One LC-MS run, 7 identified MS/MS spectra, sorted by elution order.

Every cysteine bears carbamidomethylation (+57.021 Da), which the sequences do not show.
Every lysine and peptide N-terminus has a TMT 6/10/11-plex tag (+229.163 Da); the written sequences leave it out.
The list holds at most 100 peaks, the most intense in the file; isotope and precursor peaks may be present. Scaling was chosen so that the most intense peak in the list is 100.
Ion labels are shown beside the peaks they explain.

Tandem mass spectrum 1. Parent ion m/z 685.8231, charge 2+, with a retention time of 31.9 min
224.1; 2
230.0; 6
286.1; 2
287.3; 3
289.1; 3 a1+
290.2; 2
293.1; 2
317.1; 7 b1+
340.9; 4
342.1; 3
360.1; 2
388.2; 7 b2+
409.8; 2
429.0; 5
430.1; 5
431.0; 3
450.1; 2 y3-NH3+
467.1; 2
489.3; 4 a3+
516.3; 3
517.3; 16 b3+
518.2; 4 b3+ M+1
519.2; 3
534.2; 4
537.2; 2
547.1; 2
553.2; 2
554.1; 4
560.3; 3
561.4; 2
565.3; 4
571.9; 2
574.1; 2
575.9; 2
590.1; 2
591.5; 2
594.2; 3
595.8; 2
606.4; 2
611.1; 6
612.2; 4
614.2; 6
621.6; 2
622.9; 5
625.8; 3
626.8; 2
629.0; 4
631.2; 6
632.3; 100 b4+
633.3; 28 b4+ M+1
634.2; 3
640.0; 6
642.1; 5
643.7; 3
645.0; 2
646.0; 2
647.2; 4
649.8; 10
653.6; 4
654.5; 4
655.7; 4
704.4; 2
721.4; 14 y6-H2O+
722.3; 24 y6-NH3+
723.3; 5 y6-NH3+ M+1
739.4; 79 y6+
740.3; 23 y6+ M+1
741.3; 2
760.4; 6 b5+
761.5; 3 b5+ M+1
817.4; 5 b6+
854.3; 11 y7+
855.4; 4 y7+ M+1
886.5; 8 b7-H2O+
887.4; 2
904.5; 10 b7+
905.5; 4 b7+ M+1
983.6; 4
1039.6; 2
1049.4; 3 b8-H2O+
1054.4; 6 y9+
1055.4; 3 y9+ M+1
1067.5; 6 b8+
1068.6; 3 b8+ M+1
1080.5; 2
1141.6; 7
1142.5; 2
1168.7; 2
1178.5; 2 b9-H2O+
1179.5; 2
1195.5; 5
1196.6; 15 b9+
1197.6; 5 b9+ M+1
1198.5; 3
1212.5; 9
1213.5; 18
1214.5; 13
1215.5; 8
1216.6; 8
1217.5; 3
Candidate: SAEDQGSYER [0.99]

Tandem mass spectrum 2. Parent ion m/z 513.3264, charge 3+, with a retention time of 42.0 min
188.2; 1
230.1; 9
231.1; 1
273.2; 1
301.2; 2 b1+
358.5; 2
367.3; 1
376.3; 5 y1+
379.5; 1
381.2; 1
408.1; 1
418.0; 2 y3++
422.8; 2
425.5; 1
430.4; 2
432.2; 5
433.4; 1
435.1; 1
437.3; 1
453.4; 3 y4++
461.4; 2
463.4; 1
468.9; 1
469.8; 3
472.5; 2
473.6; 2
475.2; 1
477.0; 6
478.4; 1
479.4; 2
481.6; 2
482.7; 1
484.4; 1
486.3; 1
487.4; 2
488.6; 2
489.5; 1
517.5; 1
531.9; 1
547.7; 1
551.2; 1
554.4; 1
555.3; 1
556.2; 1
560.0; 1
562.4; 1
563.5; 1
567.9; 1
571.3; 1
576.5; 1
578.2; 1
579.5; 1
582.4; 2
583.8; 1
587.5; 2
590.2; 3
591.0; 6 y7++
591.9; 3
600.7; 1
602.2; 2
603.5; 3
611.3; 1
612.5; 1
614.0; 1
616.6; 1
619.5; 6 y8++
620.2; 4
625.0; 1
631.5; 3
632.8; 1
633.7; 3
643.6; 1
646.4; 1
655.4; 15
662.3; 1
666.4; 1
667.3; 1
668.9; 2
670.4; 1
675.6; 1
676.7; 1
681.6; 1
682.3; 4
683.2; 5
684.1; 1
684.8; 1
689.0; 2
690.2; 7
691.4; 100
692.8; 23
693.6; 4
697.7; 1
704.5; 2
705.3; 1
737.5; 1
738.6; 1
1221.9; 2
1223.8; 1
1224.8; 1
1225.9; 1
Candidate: AGFGAATKK [0.90]

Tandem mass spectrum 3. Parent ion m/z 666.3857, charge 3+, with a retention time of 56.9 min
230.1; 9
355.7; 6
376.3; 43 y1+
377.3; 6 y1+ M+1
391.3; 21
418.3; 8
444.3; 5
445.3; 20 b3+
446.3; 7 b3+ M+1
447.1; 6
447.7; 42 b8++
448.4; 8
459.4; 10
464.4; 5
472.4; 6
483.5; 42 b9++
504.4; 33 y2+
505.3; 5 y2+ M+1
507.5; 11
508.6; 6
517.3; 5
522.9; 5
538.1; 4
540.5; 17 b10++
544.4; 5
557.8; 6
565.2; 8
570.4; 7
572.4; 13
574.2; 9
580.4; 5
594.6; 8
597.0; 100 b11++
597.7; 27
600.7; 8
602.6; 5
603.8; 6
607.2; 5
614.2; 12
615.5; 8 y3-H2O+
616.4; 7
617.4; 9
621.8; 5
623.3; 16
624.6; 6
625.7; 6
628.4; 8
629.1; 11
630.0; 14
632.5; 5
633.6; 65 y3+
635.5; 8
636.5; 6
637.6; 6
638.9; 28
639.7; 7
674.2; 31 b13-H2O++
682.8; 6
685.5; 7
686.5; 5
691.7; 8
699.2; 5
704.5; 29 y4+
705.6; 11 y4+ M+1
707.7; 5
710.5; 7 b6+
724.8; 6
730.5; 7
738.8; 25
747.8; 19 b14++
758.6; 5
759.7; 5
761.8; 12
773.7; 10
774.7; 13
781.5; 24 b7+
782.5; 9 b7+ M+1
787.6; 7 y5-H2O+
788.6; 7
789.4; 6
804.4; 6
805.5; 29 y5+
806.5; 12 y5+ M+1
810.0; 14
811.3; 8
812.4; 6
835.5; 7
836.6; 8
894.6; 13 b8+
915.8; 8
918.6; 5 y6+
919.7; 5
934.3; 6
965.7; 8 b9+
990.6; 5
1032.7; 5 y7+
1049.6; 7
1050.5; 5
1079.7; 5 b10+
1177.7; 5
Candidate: SGAPPAALANLTAEQK [0.99]

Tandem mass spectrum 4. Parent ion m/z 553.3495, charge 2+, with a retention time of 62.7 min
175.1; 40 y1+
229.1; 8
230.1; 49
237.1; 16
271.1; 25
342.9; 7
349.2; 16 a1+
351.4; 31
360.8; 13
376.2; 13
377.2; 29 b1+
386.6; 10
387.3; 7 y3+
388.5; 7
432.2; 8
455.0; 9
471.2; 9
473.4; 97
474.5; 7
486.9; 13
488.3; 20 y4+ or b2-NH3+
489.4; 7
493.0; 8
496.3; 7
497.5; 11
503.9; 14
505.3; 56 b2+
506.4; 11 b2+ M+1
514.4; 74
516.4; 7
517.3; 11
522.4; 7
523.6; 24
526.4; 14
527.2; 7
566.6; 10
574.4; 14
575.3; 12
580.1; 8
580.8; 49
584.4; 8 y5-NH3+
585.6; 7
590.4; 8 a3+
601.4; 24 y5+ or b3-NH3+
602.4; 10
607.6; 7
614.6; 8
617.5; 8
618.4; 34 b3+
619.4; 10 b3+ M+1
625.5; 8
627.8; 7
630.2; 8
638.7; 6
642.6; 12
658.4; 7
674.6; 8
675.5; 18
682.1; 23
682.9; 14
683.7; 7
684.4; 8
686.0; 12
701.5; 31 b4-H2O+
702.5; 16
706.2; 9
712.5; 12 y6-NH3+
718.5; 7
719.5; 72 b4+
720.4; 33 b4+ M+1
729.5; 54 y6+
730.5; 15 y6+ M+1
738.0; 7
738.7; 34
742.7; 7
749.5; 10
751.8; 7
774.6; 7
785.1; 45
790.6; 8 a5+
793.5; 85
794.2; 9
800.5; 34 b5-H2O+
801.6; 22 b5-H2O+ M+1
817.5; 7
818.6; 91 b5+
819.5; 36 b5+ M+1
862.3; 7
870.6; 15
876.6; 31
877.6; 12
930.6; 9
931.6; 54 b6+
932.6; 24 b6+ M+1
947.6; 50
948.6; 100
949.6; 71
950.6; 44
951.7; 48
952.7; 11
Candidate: FQLTVLR [0.99]

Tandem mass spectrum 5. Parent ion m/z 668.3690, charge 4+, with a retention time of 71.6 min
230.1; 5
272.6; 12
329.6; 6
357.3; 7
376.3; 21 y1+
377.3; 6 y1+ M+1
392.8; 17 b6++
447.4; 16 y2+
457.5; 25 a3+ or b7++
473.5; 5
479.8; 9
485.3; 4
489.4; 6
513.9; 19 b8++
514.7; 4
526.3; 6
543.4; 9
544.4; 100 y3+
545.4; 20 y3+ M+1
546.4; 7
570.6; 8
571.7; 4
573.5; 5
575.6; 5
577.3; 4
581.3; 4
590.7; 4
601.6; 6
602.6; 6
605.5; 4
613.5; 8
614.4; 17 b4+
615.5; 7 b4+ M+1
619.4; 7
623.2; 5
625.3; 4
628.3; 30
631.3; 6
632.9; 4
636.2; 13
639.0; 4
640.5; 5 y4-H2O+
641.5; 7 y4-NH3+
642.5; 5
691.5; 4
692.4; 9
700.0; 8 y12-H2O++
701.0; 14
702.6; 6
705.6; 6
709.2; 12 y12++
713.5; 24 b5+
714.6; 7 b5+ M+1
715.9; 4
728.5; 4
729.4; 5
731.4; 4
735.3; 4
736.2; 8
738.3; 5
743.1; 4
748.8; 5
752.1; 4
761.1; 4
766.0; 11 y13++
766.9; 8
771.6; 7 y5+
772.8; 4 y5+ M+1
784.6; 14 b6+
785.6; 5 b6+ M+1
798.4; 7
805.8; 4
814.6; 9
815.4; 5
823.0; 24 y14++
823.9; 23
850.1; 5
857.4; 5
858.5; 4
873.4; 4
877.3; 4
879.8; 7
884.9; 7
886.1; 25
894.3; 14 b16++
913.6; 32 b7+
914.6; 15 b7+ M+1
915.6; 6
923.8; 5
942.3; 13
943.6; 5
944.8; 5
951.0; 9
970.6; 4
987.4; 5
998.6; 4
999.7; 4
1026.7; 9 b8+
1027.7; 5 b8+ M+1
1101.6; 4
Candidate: IAAEVAEINNGASMDALLNPAK [0.99]

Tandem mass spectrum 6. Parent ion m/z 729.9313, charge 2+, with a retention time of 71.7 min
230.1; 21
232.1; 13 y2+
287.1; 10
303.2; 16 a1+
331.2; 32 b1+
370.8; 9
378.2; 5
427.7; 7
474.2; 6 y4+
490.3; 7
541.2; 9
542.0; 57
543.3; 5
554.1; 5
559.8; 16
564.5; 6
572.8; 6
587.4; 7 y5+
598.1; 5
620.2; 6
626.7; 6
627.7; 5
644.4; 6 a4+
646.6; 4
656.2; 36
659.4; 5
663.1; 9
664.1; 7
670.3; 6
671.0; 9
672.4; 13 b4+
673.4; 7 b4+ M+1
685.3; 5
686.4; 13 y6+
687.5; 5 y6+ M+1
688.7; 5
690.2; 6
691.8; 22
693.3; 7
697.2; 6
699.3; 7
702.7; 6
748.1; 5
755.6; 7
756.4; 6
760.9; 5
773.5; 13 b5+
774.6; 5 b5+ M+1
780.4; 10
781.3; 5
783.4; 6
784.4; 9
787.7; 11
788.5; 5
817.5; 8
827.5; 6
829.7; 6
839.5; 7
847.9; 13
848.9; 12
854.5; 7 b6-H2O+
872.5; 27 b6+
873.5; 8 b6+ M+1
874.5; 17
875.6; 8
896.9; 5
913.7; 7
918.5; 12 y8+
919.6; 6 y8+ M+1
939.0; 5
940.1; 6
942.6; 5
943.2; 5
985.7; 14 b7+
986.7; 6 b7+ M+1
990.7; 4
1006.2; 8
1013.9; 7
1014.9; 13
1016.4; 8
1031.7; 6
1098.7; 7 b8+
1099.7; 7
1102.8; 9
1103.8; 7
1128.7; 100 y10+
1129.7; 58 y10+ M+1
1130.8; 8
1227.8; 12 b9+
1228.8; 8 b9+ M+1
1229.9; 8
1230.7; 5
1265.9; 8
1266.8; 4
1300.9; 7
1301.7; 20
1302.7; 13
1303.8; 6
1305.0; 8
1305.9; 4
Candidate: TPLMTVLLEGR [0.99]

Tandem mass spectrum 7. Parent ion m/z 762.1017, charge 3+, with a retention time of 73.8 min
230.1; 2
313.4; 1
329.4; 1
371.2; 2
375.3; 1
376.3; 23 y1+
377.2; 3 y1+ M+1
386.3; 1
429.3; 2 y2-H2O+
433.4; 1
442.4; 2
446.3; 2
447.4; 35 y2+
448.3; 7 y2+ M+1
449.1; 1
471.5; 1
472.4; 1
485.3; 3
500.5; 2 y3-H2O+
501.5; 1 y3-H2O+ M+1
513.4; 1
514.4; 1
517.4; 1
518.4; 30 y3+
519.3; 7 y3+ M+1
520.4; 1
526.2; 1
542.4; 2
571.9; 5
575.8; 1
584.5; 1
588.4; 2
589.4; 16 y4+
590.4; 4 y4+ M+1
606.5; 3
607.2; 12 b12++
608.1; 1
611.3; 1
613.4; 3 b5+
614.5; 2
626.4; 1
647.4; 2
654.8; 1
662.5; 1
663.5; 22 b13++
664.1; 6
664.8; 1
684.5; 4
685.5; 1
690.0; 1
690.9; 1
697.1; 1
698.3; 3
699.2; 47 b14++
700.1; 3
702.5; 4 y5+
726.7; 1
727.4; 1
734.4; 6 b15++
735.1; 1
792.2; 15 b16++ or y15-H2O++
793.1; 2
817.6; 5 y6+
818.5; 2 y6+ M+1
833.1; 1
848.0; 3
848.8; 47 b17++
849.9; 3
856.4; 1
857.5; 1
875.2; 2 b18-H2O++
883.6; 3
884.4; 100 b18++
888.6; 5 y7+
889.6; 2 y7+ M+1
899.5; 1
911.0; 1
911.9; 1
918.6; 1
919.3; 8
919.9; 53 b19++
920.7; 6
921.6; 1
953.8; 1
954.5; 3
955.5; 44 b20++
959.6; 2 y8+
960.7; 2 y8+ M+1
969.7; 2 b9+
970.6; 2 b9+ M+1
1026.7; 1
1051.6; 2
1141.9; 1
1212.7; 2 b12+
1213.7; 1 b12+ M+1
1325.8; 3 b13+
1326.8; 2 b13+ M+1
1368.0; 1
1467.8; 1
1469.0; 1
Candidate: VAAAAAGDLGDALAADLAAAK [0.99]

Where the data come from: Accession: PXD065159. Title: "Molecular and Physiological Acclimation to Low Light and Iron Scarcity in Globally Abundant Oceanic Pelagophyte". Taxonomy: Pelagomonas calceolata. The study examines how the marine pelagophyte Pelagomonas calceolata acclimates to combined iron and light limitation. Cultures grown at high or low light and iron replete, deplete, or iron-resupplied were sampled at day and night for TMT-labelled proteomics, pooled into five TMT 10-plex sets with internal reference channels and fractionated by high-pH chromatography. The sample: strain: CCMP1756; material: cells; medium: Aquil synthetic seawater; mixed conditions: iron replete, deplete and resupply at high and low light, day and night, plus pooled reference; fraction: 10. The digestion used trypsin. Instrument: LTQ Orbitrap Velos; fragmentation: CID. Low-resolution MS/MS; allow 0.5 m/z on fragment masses.